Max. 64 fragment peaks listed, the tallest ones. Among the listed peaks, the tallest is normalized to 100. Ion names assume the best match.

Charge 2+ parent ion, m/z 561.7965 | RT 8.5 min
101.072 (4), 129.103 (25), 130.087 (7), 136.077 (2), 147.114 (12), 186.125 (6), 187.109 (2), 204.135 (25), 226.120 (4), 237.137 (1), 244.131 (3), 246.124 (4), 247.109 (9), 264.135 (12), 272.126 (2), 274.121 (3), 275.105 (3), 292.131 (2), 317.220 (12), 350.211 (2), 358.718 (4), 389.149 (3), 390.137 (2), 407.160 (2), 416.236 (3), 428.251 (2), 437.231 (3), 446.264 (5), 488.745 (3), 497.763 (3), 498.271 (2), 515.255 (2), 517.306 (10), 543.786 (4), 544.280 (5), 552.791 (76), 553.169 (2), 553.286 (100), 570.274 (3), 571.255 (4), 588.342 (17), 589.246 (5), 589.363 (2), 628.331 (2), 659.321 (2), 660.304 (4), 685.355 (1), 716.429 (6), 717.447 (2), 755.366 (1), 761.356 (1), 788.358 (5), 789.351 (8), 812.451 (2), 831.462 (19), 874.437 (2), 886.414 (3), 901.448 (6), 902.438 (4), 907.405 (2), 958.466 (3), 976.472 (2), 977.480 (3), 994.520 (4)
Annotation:
a(1): 101.072
y(1)-H2O: 129.103
y(1)-NH3: 130.087
Imm-Y: 136.077
y(1): 147.114
y(2)-H2O: 186.125
y(2)-NH3: 187.109
y(2): 204.135
DK internal: 244.131
a(2): 264.135
AAE internal: 272.126
b(2)-H2O: 274.121
b(2)-NH3: 275.105
b(2): 292.131
y(3): 317.220
y(7)-NH3++: 350.211
y(7)++: 358.718
b(3)-H2O: 389.149
b(3)-NH3: 390.137
b(3): 407.160
y(8)++: 416.236
y(4)-H2O: 428.251
y(4): 446.264
b(9)++: 488.745
y(9)++: 497.763
y(5): 517.306
precursor-H2O++: 552.791
precursor-NH3++: 553.286
y(6): 588.342
b(6)-H2O: 659.321
b(6)-NH3: 660.304
y(7): 716.429
b(7)-H2O: 788.358
b(7)-NH3: 789.351
y(8): 831.462
b(8)-H2O: 901.448
b(8)-NH3: 902.438
b(9)-H2O: 958.466
b(9): 976.472
y(9)-NH3: 977.480
y(9): 994.520
Suggested sequence: QYDKAAELGK
Chance of being right: 99%
Monoisotopic mass: 1121.5717 Da; Precursor error: +6.0 ppm; Share of listed intensity explained: 86%; Bonds covered: 9 of 9; Protein: Clp protease ClpC (C3Y92_06035, A0A4P6HI48); Precursor neutral mass: 1121.578 Da

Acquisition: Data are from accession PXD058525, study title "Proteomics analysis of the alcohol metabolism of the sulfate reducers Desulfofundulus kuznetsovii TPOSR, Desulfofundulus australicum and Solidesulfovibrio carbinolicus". The protease used was trypsin. The spectra come from Orbitrap Exploris 480, and fragmentation was by HCD.